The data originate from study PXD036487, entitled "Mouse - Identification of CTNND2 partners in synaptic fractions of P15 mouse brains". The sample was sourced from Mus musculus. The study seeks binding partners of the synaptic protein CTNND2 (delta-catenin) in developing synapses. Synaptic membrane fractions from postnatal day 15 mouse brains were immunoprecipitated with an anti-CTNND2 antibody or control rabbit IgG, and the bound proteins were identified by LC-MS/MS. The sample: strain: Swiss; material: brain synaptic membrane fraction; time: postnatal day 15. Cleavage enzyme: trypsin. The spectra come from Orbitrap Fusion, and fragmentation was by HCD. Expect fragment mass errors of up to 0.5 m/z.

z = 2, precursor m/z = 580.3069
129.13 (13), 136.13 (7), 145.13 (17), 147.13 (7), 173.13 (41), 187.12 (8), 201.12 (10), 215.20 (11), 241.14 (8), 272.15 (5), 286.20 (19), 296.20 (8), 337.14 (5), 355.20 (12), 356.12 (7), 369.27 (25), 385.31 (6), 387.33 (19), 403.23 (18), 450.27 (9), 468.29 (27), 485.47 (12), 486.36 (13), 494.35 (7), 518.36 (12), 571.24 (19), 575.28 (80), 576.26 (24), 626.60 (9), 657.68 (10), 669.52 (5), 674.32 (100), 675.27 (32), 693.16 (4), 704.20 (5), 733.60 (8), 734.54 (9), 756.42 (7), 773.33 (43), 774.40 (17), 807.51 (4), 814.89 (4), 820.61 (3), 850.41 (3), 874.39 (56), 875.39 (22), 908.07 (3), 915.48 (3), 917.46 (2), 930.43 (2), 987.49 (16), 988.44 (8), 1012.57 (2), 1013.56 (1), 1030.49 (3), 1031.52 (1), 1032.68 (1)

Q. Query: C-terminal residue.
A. Residue: lysine (K).

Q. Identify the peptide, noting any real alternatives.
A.
1. ERAERELEK | 0.90

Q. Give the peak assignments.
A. 129.13 y1-H2O; 147.13 y1; 286.20 b2; 468.29 b4-H2O; 486.36 b4; 518.36 y4; 571.24 precursor-H2O^2; 674.32 y5; 675.27 y5+i; 874.39 y7; 875.39 y7+i; 1012.57 y8-H2O; 1030.49 y8; 1031.52 y8+i

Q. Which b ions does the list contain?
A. b2 and b4.